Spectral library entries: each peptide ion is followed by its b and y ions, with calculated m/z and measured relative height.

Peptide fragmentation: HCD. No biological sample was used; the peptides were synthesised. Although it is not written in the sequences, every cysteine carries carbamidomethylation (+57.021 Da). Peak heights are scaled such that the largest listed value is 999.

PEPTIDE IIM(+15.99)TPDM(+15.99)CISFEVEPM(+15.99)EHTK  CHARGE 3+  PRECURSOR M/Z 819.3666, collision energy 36
• 758.3502,999 "y6"
• 227.1754,503 "b2"
• 385.2194,408 "y3"
• 374.2108,345 "b3"
• 986.4612,244 "y8"
• 887.3928,228 "y7"
• 514.2620,200 "y4"
• 248.1605,154 "y2"
• 379.6787,152 "y6++"
• 1115.5038,149 "y9"
• 1349.6042,149 "y11"
• 475.2585,145 "b4"
• 687.3382,95 "b6"
• 147.1128,88 "y1"
• 834.3736,86 "b7"
• 1262.5721,80 "y10"
• 661.2974,44 "y5"
• 675.3057,36 "y11++"
• 1194.5204,35 "b10"
• 994.4042,31 "b8"

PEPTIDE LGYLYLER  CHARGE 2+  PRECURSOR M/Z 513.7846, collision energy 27
• 580.3090,999 "y4"
• 693.3930,559 "y5"
• 913.4778,500 "y7"
• 334.1761,452 "b3"
• 856.4564,246 "y6"
• 417.2456,235 "y3"
• 171.1128,160 "b2"
• 428.7318,99 "y6++"
• 304.1616,71 "y2"
• 175.1190,64 "y1"
• 447.2602,51 "b4"
• 610.3235,18 "b5"
• 347.2001,13 "y5++"
• 290.6581,8 "y4++"
• 457.2425,5 "y7++"
• 723.4076,3 "b6"
• 852.4502,1 "b7"

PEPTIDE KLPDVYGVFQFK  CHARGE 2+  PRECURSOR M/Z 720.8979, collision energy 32
• 1199.6095,999 "y10"
• 888.4614,608 "y7"
• 600.3084,531 "y10++"
• 725.3981,528 "y6"
• 569.3082,438 "y4"
• 987.5298,373 "y8"
• 1102.5568,292 "y9"
• 242.1863,240 "b2"
• 294.1812,212 "y2"
• 422.2398,114 "y3"
• 668.3766,90 "y5"
• 147.1128,88 "y1"
• 872.4876,79 "b8"
• 1312.6936,66 "y11"
• 1019.5560,46 "b9"
• 656.8505,46 "y11++"
• 1147.6146,32 "b10"
• 454.2660,30 "b4"
• 773.4192,22 "b7"
• 716.3978,19 "b6"
• 553.3344,16 "b5"

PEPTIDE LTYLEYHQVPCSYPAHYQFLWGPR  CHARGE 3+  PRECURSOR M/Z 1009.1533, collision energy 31
• 939.9409,999 "y15++"
• 1371.6957,734 "y11"
• 1066.5469,606 "y8"
• 1203.6058,504 "y9"
• 1147.5782,458 "b9"
• 602.3065,393 "y9++"
• 686.3515,386 "y11++"
• 1048.5098,351 "b8"
• 903.4835,335 "y7"
• 1878.8744,254 "y15"
• 920.4512,143 "b7"
• 378.2024,143 "b3"
• 1274.6429,132 "y10"
• 1268.0868,125 "y20++"
• 1122.0338,122 "y18++"
• 989.4750,121 "y16++"
• 775.4250,102 "y6"
• 515.2725,82 "y4"

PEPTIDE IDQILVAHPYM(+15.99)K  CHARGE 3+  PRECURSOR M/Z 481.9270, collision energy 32
• 554.2643,999 "y4"
• 357.1768,569 "b3"
• 974.5128,461 "y8"
• 762.3604,442 "y6"
• 861.4287,398 "y7"
• 229.1183,325 "b2"
• 487.7600,273 "y8++"
• 294.1482,182 "y2"
• 147.1128,170 "y1"
• 691.3232,168 "y5"
• 470.2609,155 "b4"
• 431.2180,124 "y7++"
• 1087.5969,122 "y9"
• 665.8448,121 "y11++"
• 381.6838,117 "y6++"
• 544.3021,114 "y9++"
• 457.2115,91 "y3"
• 346.1653,66 "y5++"
• 277.6358,26 "y4++"

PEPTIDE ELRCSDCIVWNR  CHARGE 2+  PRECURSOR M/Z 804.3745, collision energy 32
• 739.8532,999 "y11++"
• 847.4243,674 "y6"
• 761.3246,547 "b6"
• 1133.5078,272 "b9"
• 175.1190,267 "y1"
• 1209.5139,255 "y9"
• 475.2412,213 "y3"
• 1049.4833,167 "y8"
• 574.3096,133 "y4"
• 1034.4393,127 "b8"
• 921.3553,100 "b7"
• 399.2350,99 "b3"
• 289.1619,98 "y2"
• 1433.6300,93 "b11"
• 962.4512,73 "y7"
• 1319.5872,59 "b10"
• 687.3937,58 "y5"
• 683.3112,51 "y10++"
• 517.7233,28 "b8++"
• 559.2657,28 "b4"
• 646.2977,27 "b5"
• 461.1813,26 "b7++"
• 243.1339,22 "b2"
• 660.2972,13 "b10++"

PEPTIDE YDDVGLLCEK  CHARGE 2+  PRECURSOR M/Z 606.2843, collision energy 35
• 719.3756,999 "y6"
• 394.1245,789 "b3"
• 147.1128,783 "y1"
• 436.1860,611 "y3"
• 549.2701,518 "y4"
• 279.0975,409 "b2"
• 933.4710,317 "y8"
• 1048.4979,276 "y9"
• 818.4440,241 "y7"
• 662.3542,215 "y5"
• 276.1554,129 "y2"

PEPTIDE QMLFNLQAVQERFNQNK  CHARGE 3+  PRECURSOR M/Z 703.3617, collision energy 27
• 794.9131,999 "y13++"
• 868.4474,905 "y14++"
• 737.8917,614 "y12++"
• 924.9894,577 "y15++"
• 681.3497,450 "y11++"
• 617.3204,332 "y10++"
• 260.1064,290 "b2"
• 860.4354,262 "b14++"
• 147.1128,261 "y1"
• 581.8018,194 "y9++"
• 373.1904,181 "b3"
• 1233.6334,123 "y10"
• 924.4647,116 "b15++"
• 532.2676,103 "y8++"
• 261.1557,78 "y2"

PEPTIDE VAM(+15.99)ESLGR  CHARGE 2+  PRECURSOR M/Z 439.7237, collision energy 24
• 708.3345,999 "y6"
• 354.6709,862 "y6++"
• 561.2991,819 "y5"
• 390.1895,757 "y7++"
• 779.3716,531 "y7"
• 171.1128,465 "b2"
• 432.2565,416 "y4"
• 232.1404,137 "y2"
• 345.2245,124 "y3"
• 318.1482,117 "b3"
• 447.1908,43 "b4"
• 175.1190,25 "y1"
• 534.2228,18 "b5"
• 647.3069,7 "b6"

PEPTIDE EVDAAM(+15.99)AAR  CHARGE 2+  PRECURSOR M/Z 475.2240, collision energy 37
• 721.3298,999 "y7"
• 535.2657,962 "y5"
• 175.1190,919 "y1"
• 317.1932,827 "y3"
• 464.2286,670 "y4"
• 606.3028,561 "y6"
• 246.1561,368 "y2"
• 268.1365,156 "y5++"
• 344.1452,76 "b3"
• 232.6179,55 "y4++"
• 303.6550,46 "y6++"

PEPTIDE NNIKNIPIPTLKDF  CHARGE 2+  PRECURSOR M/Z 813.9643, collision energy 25
• 720.3926,999 "y6"
• 907.5359,651 "b8"
• 731.4248,643 "b13++"
• 697.3992,555 "b6"
• 930.5295,541 "y8"
• 229.0931,380 "b2"
• 342.1772,247 "b3"
• 409.2082,240 "y3"
• 1285.7515,206 "y11"
• 1157.6565,180 "y10"
• 1218.7205,170 "b11"
• 584.3151,136 "b5"
• 699.9214,122 "y12++"
• 1105.6365,99 "b10"
• 166.0863,96 "y1"
• 522.2922,91 "y4"
• 1043.6135,89 "y9"
• 643.3793,81 "y11++"
• 623.3399,68 "y5"

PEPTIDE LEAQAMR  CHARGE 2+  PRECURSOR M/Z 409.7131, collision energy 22
• 576.2922,999 "y5"
• 243.1339,428 "b2"
• 705.3348,257 "y6"
• 505.2551,135 "y4"
• 377.1966,103 "y3"
• 314.1711,47 "b3"
• 288.6497,38 "y5++"
• 175.1190,36 "y1"
• 306.1594,29 "y2"
• 442.2296,10 "b4"
• 353.1711,8 "y6++"
• 513.2667,3 "b5"
• 253.1312,3 "y4++"